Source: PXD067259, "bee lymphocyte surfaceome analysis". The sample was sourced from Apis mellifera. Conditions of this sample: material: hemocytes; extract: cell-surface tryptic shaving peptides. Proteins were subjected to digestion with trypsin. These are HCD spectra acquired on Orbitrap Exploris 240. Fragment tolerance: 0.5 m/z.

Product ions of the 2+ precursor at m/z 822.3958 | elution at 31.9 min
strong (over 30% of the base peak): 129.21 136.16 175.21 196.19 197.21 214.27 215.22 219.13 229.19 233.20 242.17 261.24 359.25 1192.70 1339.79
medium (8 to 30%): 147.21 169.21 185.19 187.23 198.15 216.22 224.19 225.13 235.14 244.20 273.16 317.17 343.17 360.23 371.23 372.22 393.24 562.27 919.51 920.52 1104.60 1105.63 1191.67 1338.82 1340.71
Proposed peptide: QIFSGQSQM[Oxidation]FDALR
Confidence in the match: 60%
Assigned peaks: 175.21 y1, 214.27 a2, 224.19 b2-H2O, 242.17 b2, 359.25 y3, 371.23 b3-H2O